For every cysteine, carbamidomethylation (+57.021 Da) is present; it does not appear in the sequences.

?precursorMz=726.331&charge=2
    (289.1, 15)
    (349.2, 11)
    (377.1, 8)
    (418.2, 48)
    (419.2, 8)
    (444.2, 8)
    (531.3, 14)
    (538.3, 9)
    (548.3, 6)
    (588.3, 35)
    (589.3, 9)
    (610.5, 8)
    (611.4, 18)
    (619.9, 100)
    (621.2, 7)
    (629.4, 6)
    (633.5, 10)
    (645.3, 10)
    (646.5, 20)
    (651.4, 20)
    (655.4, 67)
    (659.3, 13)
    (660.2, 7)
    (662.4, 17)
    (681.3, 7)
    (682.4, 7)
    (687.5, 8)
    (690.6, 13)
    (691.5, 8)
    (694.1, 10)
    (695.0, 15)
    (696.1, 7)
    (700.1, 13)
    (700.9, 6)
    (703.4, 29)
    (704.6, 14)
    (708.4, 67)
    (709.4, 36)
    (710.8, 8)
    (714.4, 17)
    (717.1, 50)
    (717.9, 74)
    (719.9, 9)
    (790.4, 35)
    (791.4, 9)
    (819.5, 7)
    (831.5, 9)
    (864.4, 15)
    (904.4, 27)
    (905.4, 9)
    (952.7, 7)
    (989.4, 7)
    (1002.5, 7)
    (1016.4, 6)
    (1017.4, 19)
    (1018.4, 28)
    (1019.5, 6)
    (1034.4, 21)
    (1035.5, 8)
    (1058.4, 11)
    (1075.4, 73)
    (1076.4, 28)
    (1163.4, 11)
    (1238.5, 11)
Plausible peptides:
1. AAAYGNNSDGIENR (99%)
Theoretical neutral mass: 1450.6437 Da; Explained intensity: 63%; Backbone bonds with an ion: 11 of 13; Precursor neutral mass: 1450.647 Da; Specificity: one end was not made by the enzyme
Ions assigned: 619.9 -> y11^2; 1075.4 -> y10; 655.4 -> y12^2; 717.1 -> precursor-H2O^2; 418.2 -> y3; 588.3 -> y5; 790.4 -> y7; 703.4 -> y6; 1076.4 -> y10 M+1; 1018.4 -> y9; 904.4 -> y8; 1034.4 -> b11; 1017.4 -> b11-NH3; 662.4 -> b7; 289.1 -> y2; 864.4 -> b9; 531.3 -> y4; 704.6 -> y6 M+1; 349.2 -> a4; 1058.4 -> y10-NH3; 1163.4 -> b12; 1238.5 -> y11; 645.3 -> b7-NH3; 905.4 -> y8 M+1; 589.3 -> y5 M+1; 791.4 -> y7 M+1; 538.3 -> y10^2; 419.2 -> y3 M+1; 1035.5 -> b11 M+1; 377.1 -> b4; 1019.5 -> y9 M+1; 548.3 -> b6; 1016.4 -> b11-H2O

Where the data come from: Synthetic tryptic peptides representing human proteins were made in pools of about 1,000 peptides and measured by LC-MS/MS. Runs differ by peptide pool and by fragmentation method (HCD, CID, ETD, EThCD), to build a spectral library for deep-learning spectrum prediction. Sample conditions: run type: standard; material: synthetic tryptic peptide pool. Acquisition: CID on Orbitrap Fusion ETD. Expect fragment mass errors of up to 0.5 m/z. These are synthetic peptides, not a digest.